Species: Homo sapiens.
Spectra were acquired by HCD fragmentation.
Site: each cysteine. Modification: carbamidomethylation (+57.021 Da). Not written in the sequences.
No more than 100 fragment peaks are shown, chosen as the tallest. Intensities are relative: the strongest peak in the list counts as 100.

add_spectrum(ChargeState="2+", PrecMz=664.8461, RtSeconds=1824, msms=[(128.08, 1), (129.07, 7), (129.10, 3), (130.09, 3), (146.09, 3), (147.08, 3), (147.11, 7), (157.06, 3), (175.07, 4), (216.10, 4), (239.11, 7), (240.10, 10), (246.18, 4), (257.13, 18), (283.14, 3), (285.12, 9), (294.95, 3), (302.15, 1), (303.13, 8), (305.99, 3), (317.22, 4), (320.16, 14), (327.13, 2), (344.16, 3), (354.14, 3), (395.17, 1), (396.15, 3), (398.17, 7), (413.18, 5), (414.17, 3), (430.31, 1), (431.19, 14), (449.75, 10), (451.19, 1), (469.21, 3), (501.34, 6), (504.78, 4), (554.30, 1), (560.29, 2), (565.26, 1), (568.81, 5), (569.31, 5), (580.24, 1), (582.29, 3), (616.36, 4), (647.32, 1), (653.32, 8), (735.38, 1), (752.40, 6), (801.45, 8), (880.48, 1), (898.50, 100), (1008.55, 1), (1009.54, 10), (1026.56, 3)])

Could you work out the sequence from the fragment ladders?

The precursor appears at m/z 664.8461 with charge 2+; its neutral mass is 1327.678 Da.

y series read C-terminus first; origin at water plus a proton (19.018):
y1 147.11: +128.09 = K
y2 246.18: +99.07 = V
y3 317.22: +71.04 = A
y4 430.31: +113.09 = L/I
y5 501.34: +71.03 = A
y6 616.36: +115.02 = D
y8 801.45: +185.09 = maybe A + N, or G + Q; order not shown
y9 898.50: +97.05 = P
y10 1026.56: +128.06 = Q
Intact peptide (MH+) less the final y ion: 302.12 = an unresolved gap

Here is the b series, read from the N-terminus and starting from a proton (1.007):
b2 175.07: +174.06 = a gap consistent with S + S
b3 303.13: +128.06 = Q
b4 431.19: +128.06 = Q

From these steps alone: <174.06>QQP<185.09>DALAVK. Leu and Ile weigh the same, so both are written L.

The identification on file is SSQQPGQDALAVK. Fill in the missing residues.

SS accounts for the 174.06 gap (calc. 174.064).
GQ accounts for the 185.09 gap (calc. 185.080).
Total: 1327.673 Da calculated, 1327.678 Da from the precursor.

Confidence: very strong
Fragment annotation: 147.11: y1; 246.18: y2; 317.22: y3; 430.31: y4; 501.34: y5; 616.36: y6; 801.45: y8; 898.50: y9; 449.75: y9++; 1026.56: y10; 175.07: b2; 303.13: b3; 431.19: b4; 129.10: y1-H2O; 130.09: y1-NH3; 880.48: y9-H2O; 1008.55: y10-H2O; 504.78: y10-H2O++; 568.81: y11-H2O++; 157.06: b2-H2O; 285.12: b3-H2O; 413.18: b4-H2O; 414.17: b4-NH3; 147.08: a2; 216.10: int(SQ); 257.13: int(QQ); 283.14: int(QPG); 344.16: int(SQQ); 398.17: int(PGQD); 469.21: int(PGQDA); 582.29: int(PGQDAL); 569.31: y11-H2O++ 13C